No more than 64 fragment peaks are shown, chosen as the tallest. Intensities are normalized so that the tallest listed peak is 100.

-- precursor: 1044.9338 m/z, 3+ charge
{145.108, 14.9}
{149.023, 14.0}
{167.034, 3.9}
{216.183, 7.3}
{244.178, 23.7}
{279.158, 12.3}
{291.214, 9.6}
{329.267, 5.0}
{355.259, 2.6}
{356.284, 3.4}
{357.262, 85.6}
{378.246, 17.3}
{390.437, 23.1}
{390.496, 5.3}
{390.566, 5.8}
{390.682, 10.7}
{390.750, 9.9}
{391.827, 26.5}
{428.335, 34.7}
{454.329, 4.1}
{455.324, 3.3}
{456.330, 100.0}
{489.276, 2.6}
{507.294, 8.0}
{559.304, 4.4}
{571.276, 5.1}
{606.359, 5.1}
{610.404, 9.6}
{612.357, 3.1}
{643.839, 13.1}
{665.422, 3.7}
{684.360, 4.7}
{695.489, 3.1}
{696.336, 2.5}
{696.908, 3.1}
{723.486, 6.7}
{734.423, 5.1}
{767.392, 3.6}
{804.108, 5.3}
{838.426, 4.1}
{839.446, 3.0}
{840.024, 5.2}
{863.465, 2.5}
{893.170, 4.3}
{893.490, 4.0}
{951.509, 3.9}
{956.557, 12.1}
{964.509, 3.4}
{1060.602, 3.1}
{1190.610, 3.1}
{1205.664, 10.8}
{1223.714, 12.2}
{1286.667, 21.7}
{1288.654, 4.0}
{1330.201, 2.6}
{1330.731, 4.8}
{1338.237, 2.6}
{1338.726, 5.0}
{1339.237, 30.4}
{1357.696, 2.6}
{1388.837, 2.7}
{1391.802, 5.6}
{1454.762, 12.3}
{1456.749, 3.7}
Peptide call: [iTRAQ4plex]-VLVPGIPGHHAAIK[iTRAQ4plex]PAPPQTEQVESK[iTRAQ4plex] (confidence 99%)
PTMs: an iTRAQ 4-plex tag on the N-terminus, an iTRAQ 4-plex tag on K14 and an iTRAQ 4-plex tag on K26
Calculated mass: 3131.7821 Da
Precursor mass error: -0.8 ppm
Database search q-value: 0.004
Species: Homo sapiens
Precursor neutral mass: 3131.780 Da
Residues the ladder does not order: P4-G5, P7-K14, P17-Q19
Fragment assignments:
m/z 145.108: intact tag
m/z 216.183: a1
m/z 244.178: b1
m/z 291.214: y1
m/z 329.267: a2
m/z 357.262: b2
m/z 378.246: y2
m/z 428.335: a3
m/z 456.330: b3
m/z 489.276: y3-18
m/z 507.294: y3
m/z 559.304: int. PGIPGH
m/z 571.276: int. PGHHAA
m/z 606.359: y4
m/z 610.404: b5
m/z 643.839: y10^2
m/z 695.489: a6
m/z 723.486: b6
m/z 734.423: y5
m/z 840.024: b14^2
m/z 863.465: y6
m/z 893.170: y23^3
m/z 893.490: y23^3 isotope
m/z 964.509: y7
m/z 1205.664: y20^2
m/z 1286.667: y10
m/z 1330.731: y23-17^2
m/z 1339.237: y23^2
m/z 1357.696: y11
m/z 1388.837: b13-18
m/z 1454.762: y12

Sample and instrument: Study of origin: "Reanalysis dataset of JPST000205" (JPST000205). The biological source of the sample is Homo sapiens. The sample: strain: HCT116; material: cells; health: colorectal cancer; itraq mix: metastatic clone (116, 117) vs non-metastatic parent clone (114, 115). Digestion: trypsin. The instrument used was LTQ Orbitrap Velos.